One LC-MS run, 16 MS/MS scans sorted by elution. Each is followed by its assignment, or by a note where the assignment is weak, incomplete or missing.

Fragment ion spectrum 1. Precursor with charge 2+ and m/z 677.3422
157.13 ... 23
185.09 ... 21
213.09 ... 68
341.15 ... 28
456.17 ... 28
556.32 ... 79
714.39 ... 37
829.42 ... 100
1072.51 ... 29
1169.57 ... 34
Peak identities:
- a2, 157.13
- PD-CO internal, 185.09
- PD internal, 213.09
- y6, 556.32
- y8, 714.39
- y9, 829.42
- y11, 1072.51
- y12, 1169.57
Interpretation: ALPDQN(deam)GTPAAAAR, 90%
Modified residues: deamidation on N6
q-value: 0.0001

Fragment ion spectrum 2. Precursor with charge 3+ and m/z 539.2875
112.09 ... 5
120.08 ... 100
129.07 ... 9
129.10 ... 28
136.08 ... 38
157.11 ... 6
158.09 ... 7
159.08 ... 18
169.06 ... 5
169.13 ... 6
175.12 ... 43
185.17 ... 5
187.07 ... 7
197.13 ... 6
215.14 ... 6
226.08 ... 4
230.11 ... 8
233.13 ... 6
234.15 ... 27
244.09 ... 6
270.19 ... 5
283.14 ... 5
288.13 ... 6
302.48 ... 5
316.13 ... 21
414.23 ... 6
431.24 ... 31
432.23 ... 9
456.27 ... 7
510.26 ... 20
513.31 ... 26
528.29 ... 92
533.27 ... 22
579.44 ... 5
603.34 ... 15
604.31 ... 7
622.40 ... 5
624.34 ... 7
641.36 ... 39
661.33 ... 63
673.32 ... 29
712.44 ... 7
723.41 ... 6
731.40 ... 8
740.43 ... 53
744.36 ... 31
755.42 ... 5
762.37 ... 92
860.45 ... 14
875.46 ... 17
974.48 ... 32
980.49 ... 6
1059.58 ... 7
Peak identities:
- imm. R-NH3, 112.09
- imm. F, 120.08
- y1-H2O, 157.11
- y1-NH3, 158.09
- y1, 175.12
- b2, 270.19
- y5, 431.24
- b3, 456.27
- y6, 528.29
- b4, 603.34
- y7-NH3, 624.34
- y7, 641.36
- b5, 731.40
- y8, 755.42
- b6, 860.45
- b7, 974.48
Interpretation: RIWFQENLPGAGAR via the M+1 peak, 99%
Modified residues: none
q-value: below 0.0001

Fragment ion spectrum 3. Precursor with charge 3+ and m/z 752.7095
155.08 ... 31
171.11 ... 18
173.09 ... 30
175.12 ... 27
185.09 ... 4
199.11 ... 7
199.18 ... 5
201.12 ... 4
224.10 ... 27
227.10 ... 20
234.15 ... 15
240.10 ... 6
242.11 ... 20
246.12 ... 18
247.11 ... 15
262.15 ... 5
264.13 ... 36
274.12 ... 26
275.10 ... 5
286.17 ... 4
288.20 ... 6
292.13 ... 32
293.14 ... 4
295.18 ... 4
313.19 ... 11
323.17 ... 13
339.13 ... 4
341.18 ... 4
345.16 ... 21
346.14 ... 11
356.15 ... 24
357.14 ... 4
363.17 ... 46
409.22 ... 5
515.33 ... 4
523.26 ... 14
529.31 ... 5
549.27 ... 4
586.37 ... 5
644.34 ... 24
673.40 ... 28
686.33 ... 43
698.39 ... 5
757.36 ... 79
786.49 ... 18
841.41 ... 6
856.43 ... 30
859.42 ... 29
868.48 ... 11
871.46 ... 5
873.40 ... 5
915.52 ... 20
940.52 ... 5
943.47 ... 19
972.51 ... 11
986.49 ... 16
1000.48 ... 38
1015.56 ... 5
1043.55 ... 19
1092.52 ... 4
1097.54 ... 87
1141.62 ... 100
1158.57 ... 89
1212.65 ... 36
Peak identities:
- b2-H2O, 155.08
- VA internal, 171.11
- b2, 173.09
- y1, 175.12
- LS internal, 201.12
- PGS-H2O internal, 224.10
- PGS internal, 242.11
- y2, 262.15
- b3, 286.17
- PGSV internal, 341.18
- y3, 409.22
- y4, 523.26
- b5, 529.31
- y10 2+, 549.27
- b6, 644.34
- y5, 686.33
- y6, 757.36
- b9-H2O, 841.41
- y7, 856.43
- b9, 859.42
- y8, 943.47
- b10, 972.51
- y9, 1000.48
- a11, 1015.56
- b11, 1043.55
- y10, 1097.54
- b12, 1158.57
Interpretation: TALSRN(deam)GGTLADPGSVAYNFSR via the M+1 peak, 90%
Modified residues: deamidation on N6

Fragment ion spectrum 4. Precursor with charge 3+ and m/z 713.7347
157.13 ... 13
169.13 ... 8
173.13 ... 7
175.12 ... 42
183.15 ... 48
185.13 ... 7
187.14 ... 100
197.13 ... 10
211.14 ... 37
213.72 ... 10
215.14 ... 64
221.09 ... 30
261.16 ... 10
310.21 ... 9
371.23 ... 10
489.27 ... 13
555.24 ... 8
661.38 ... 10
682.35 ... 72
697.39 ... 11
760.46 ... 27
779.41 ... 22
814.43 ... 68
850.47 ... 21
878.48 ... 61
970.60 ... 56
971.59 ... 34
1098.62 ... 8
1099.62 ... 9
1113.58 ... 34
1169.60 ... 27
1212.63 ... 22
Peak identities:
- y2, 261.16
- y6, 661.38
- b6, 682.35
- y7, 760.46
- b7, 779.41
- a8, 850.47
- b8, 878.48
- y9, 970.60
- b11, 1169.60
Interpretation: RPVVN(deam)DPVYGAPIVTSLVNK, 80%

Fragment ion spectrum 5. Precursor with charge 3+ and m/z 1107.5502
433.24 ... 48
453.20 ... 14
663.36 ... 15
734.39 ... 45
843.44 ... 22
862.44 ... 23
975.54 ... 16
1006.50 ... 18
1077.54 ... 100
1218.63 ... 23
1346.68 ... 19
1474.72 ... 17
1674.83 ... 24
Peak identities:
- y5, 433.24
- y7, 663.36
- y8, 734.39
- b8, 843.44
- y9, 862.44
- y10, 975.54
- b9, 1006.50
- b10, 1077.54
- y12, 1218.63
- y13, 1346.68
- y14, 1474.72
- y16, 1674.83
Interpretation: AGFKPDVQYAPASNTVAEQQN(deam)QIQAMVTGGAK, 50%; else AGFKPDVQYAPASNTVAEQQNQ(deam)IQAMVTGGAK, 35%

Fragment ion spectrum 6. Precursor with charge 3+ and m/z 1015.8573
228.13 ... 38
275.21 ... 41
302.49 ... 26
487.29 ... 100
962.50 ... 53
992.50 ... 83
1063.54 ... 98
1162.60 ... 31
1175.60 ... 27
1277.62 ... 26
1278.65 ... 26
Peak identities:
- b2, 228.13
- y2, 275.21
- y4, 487.29
- y9, 992.50
- y10, 1063.54
- y11, 1162.60
- y12, 1277.62
Interpretation: QVIGDADRLEVTELDLDVAGDVYAPDKK via the M+1 peak, 90%
Modified residues: none
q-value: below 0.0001

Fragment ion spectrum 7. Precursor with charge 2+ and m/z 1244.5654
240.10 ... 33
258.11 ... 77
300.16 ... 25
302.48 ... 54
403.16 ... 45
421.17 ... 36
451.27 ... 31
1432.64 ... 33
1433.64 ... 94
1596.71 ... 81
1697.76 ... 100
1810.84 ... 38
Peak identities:
- b2-H2O, 240.10
- b2, 258.11
- ADI internal, 300.16
- b3-H2O, 403.16
- b3, 421.17
- y3, 451.27
- y12, 1433.64
- y13, 1596.71
- y14, 1697.76
- y15, 1810.84
Interpretation: EQYAADITYGTNN(deam)EFGFDYLR, 60%; else EQYAADITYGTN(deam)NEFGFDYLR, 30%

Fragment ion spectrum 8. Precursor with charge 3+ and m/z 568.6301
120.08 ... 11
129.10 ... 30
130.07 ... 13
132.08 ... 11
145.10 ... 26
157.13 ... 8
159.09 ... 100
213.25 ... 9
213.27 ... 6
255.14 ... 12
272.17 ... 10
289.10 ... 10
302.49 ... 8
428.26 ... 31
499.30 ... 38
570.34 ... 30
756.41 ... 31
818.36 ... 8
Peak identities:
- imm. W, 159.09
- y2-NH3, 255.14
- y2, 272.17
- b3, 289.10
- y4, 428.26
- y5, 499.30
- y6, 570.34
- y7, 756.41
Interpretation: C(cam)GAVMIEALWAAGVPR via the M+3 peak, 90%
Modified residues: carbamidomethylation on C1
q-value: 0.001

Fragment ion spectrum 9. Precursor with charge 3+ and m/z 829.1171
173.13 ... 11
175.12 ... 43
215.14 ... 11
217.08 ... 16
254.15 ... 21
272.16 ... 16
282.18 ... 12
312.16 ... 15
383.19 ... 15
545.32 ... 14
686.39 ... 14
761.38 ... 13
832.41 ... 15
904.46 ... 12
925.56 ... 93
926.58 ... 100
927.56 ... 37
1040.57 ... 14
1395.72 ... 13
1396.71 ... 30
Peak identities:
- y1, 175.12
- LT internal, 215.14
- b2, 217.08
- PAL internal, 282.18
- b3-H2O, 312.16
- y4, 545.32
- b6, 686.39
- y8, 925.56
- b10, 1040.57
- b13, 1395.72
Interpretation: TDLTVRPSLGPEEYPALVAIWR via the M+2 peak, 90%
Modified residues: none
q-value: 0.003

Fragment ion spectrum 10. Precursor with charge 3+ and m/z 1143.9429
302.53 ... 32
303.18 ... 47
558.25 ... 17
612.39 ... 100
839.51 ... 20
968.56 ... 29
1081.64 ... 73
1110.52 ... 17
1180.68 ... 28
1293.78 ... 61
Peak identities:
- y3, 303.18
- b6, 558.25
- y6, 612.39
- y8, 839.51
- y9, 968.56
- y10, 1081.64
- y11, 1180.68
- y12, 1293.78
Interpretation: AEQSAAPAALAEPAPSSGSTQNVLVLENIPLVGAR via the M+1 peak, 60%

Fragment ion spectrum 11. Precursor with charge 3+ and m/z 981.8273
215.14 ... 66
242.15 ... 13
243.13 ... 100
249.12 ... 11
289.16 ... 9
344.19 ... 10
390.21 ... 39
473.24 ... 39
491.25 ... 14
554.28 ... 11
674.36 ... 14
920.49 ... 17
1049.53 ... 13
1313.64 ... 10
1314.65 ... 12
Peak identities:
- a2, 215.14
- b2, 243.13
- FT internal, 249.12
- y3, 289.16
- b3, 390.21
- b4-H2O, 473.24
- b4, 491.25
- PLDLD internal, 554.28
- y7, 674.36
- y9, 920.49
- y10, 1049.53
- y12, 1313.64
- y12 iso1, 1314.65
Interpretation: IQ(deam)FTIEPLDLDSEKTYEFVNAVTGGR, 85%
Modified residues: deamidation on Q2
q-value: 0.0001

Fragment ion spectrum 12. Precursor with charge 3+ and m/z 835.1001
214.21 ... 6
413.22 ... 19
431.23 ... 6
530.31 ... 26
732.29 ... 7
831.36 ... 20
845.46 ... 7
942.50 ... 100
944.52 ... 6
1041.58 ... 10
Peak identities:
- y4, 431.23
- y5, 530.31
- y8, 845.46
- y9, 942.50
- y10, 1041.58
Interpretation: AGENEVM(ox)VPFVSAIVPTVDVQAGR via the M+2 peak, 60%

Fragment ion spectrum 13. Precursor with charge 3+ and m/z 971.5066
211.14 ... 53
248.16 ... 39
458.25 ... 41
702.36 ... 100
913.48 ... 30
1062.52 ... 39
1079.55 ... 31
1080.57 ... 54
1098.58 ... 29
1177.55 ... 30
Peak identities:
- IP internal, 211.14
- y2, 248.16
- y4-H2O, 458.25
- y6, 702.36
- y10, 1062.52
- y11, 1177.55
Interpretation: LTIWM(ox)HPAIPLILAFDGATMPEIDTK via the M+2 peak, 55%

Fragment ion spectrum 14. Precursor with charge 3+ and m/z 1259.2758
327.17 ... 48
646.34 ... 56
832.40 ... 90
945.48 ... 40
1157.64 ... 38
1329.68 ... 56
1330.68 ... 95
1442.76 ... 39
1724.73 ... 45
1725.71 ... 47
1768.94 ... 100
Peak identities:
- PTQ internal, 327.17
- y6, 646.34
- y8, 832.40
- y9, 945.48
- y11, 1157.64
- y13, 1329.68
- y13 iso1, 1330.68
- y14, 1442.76
- b14, 1724.73
- y17, 1768.94
Interpretation: EHDPDILC(cam)LQEC(cam)DVPALPTQIGDLVLADATQGNR via the M+2 peak, 55%

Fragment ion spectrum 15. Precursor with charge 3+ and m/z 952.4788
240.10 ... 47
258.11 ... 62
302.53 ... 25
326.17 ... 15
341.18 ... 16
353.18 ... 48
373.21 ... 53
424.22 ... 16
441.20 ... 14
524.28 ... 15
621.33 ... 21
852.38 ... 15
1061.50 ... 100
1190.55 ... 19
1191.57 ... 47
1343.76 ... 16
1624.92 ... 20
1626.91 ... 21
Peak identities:
- PLD internal, 326.17
- y3, 373.21
- b6, 524.28
- y5, 621.33
- y9, 1061.50
- y10, 1190.55
Interpretation: GLPANAAEVLDAC(cam)VVALEPLDDFTPEK via the M+1 peak, 60%

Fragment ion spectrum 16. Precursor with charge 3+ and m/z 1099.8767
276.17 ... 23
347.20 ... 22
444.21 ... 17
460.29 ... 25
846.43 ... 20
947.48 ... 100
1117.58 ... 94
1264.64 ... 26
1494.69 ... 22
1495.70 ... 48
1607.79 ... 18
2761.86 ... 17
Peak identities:
- y2, 276.17
- y3, 347.20
- b4, 444.21
- y4, 460.29
- y7, 846.43
- y8, 947.48
- y10, 1117.58
- y11, 1264.64
Interpretation: SELNPLEEASAYQQLLEDFGITQEELATR via the M+3 peak, 85%
Modified residues: none
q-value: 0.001

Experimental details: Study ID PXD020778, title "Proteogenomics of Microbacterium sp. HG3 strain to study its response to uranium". The sample comes from Microbacterium sp. Sample conditions: strain: HG3. Digest: trypsin. Instrument used: Q Exactive HF.